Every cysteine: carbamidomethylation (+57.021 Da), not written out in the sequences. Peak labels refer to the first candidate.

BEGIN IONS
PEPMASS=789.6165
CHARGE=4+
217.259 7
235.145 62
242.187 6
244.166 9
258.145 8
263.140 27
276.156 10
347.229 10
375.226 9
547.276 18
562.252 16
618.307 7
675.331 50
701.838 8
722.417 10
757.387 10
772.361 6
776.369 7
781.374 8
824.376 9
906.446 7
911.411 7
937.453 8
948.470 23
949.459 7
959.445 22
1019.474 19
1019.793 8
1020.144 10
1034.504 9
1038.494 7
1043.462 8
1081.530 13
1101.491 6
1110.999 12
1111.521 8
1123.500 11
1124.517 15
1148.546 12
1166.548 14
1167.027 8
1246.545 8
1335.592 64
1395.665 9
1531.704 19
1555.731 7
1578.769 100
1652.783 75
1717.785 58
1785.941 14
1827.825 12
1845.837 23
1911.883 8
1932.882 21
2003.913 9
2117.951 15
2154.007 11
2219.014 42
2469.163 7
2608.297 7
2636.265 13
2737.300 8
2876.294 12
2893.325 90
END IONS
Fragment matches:
y2 +EK	276.156
y3 +V	375.226
y5 +GD	547.276
y6 +A	618.307
y7 +G	675.331
y14	1246.545
y15²⁺ +R	701.838
y16 +E	1531.704
y17 +W	1717.785
y18 +Q	1845.837
y19 +S	1932.882
y20 +A	2003.913
y21 +N	2117.951
y22 +T	2219.014
y23²⁺ +I	1166.548
y24 +H	2469.163
y27 +YFN	2893.325
y28³⁺ +Y	1019.474
b2 +VY	263.140
b6	824.376
b7 +I	937.453
b8 +T	1038.494
y2-H2O	258.145
y8-H2O	772.361
y18-H2O	1827.825
y22-NH3²⁺	1101.491
y27-NH3	2876.294
b19-NH3²⁺	1110.999
a2	235.145
Leading candidate: VYYFNHITNASQWERPSGSGADGAGDVEK
Conf.: almost certain, 99%
Modifications: none
Calculated monoisotopic mass: 3154.4381 Da
Mass error: -0.4 ppm
Matched intensity: 51%
Cleavages seen: 18 of 28
Order taken from the database: Y3-N5, P16-D22, G25-D26, E28-K29

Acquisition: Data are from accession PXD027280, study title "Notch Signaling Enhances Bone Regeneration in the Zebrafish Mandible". This one is from Danio rerio. Conditions of this sample: material: regenerating mandible tissue. For digestion, trypsin was used. For these measurements the instrument was Q Exactive HF. The peak lists were processed by MaxQuant, which moves fragments of known charge to their 1+ m/z.